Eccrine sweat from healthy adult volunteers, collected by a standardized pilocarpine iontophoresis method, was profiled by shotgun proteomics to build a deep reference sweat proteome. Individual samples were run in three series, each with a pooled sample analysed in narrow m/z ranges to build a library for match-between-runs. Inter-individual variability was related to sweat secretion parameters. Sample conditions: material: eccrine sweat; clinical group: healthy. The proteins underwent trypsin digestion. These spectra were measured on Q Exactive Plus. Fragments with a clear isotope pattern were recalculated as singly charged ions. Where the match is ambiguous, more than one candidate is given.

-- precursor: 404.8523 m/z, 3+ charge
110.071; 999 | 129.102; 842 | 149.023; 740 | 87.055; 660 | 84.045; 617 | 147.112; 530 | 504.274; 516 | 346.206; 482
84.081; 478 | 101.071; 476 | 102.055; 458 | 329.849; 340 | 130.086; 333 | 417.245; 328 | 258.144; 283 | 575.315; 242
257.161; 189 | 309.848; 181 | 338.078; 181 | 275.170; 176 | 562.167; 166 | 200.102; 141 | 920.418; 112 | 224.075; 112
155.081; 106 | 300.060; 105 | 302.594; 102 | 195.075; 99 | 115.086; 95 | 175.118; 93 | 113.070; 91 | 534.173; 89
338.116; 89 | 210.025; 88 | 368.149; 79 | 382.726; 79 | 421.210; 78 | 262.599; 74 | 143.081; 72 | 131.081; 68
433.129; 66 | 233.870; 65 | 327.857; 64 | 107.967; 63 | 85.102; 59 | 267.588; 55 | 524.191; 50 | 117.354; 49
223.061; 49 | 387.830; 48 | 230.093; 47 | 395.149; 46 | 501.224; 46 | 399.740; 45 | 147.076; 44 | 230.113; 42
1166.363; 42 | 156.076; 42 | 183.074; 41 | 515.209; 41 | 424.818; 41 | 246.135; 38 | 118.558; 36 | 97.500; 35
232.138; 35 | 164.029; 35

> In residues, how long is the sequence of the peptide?
Residue count: 11.

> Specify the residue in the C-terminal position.
Residue: lysine (K).

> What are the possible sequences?
NPC[+57.0215]HEASAAQK [confident]

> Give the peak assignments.
84.045 → imm. E-H2O
84.081 → imm. K-NH3
87.055 → a1
101.071 → imm. Q
102.055 → imm. E
110.071 → imm. H
129.102 → y1-H2O
130.086 → y1-NH3
147.112 → y1
195.075 → b2-NH3
230.113 → int. ASA
257.161 → y2-H2O
258.144 → y2-NH3
275.170 → y2
346.206 → y3
395.149 → int. PC[+57.0215]H
417.245 → y4
421.210 → y8++
501.224 → y9++
504.274 → y5
524.191 → int. PC[+57.0215]HE
575.315 → y6